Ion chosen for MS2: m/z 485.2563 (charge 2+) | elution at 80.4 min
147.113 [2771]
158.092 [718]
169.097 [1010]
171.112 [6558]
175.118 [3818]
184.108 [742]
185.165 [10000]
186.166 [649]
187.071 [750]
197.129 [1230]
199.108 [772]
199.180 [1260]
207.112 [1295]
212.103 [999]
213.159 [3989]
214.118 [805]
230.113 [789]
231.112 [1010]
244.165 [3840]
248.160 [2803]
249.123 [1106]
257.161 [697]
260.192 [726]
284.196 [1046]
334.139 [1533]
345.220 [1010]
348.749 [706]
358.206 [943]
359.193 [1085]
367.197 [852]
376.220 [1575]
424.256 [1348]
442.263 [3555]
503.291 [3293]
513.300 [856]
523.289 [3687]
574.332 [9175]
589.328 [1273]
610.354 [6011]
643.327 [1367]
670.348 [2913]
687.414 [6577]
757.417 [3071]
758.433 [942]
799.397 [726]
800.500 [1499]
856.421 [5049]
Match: LGEFFQTK (0.99)
Modified residues: none | Calculated monoisotopic mass: 968.4967 Da | Matched intensity: 27% | Bond coverage: 7 of 7 | Precursor neutral mass: 968.498 Da
Annotation: 147.11: y1, 171.11: b2, 248.16: y2, 334.14: internal GEF, 358.21: y3-18, 359.19: y3-17, 376.22: y3, 523.29: y4, 670.35: y5, 799.40: y6, 856.42: y7

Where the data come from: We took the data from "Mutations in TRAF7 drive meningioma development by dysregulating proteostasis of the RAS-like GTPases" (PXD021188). The biological material was derived from Homo sapiens. Digestion enzyme: trypsin. Spectra from Q Exactive HF.